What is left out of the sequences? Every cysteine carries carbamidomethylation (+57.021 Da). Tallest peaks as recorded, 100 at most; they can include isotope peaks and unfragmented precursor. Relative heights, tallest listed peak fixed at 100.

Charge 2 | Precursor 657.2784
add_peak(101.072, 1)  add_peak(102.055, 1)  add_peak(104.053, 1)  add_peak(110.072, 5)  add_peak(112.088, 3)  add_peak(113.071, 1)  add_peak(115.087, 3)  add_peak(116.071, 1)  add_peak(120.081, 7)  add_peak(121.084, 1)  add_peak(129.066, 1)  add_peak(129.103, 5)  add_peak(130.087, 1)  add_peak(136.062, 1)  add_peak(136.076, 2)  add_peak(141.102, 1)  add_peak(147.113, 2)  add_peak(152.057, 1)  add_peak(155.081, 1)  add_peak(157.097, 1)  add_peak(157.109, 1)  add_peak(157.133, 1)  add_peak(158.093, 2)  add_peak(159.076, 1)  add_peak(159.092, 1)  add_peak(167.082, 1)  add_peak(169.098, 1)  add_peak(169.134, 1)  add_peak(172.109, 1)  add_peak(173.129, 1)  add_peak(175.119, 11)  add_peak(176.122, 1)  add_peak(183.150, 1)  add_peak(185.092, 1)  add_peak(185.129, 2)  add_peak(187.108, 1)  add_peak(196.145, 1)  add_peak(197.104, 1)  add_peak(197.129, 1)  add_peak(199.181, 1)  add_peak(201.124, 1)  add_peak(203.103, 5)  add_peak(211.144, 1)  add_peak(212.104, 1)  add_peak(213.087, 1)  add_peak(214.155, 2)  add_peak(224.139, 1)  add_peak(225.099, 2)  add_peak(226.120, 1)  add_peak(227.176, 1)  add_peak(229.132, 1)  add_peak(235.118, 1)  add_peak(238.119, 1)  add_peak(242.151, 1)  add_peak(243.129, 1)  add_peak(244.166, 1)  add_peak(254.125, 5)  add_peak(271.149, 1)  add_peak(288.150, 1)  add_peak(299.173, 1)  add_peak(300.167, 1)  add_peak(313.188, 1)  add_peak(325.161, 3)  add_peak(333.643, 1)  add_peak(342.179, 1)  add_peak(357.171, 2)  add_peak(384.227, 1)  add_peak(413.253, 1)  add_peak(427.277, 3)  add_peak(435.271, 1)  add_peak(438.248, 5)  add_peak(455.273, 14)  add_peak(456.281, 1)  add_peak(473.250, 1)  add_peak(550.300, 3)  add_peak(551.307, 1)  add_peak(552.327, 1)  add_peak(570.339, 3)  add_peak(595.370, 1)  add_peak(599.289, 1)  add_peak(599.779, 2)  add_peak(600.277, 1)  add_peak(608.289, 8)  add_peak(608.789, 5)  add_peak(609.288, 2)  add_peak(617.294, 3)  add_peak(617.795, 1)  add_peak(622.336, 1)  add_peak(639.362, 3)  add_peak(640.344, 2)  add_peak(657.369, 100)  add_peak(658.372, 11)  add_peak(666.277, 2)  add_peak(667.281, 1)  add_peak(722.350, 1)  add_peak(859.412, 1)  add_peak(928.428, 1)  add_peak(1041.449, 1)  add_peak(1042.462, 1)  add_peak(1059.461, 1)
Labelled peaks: y(1) = 175.119, y(4) = 550.300, y(6) = 722.350, y(7) = 859.412, b(2) = 288.150, y(1)-H2O = 157.109, y(1)-NH3 = 158.093, y(8)-H3PO4 = 928.428, b(3)-H3PO4 = 357.171, b(6)-H3PO4 = 666.277, b(6)-H3PO4²⁺ = 333.643, parent-H3PO4²⁺ = 608.289, imm(M) = 104.053, imm(H) = 110.072, imm(R-NH3) = 112.088, imm(F) = 120.081, imm(F) M+1 = 121.084, y(1) M+1 = 176.122, y(4) M+1 = 551.307, parent-H3PO4²⁺ M+1 = 608.789, parent-H3PO4²⁺ M+2 = 609.288, b(6)-H3PO4 M+1 = 667.281
Sequences that fit:
* RMS[Phospho]HGDLFDR (near certain)
Elemental formula: C51H81N18O19PS
Precursor mass error: +2.9 ppm
Intensity explained: 20%
Backbone bonds with an ion: 5 of 9
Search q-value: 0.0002
Taxon: Neurospora crassa

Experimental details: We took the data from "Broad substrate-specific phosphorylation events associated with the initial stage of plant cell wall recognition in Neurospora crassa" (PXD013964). The sample derives from Neurospora crassa. Sample details: strain: FGSC 2489; genotype: wild type; medium: Vogel's salts, pre-grown on 2% sucrose; treatment: D-glucose; dose: 2 mM; time: 2 minute; extract: IMAC phosphopeptide enrichment. Digestion was done with trypsin. The instrument in this experiment was Q Exactive.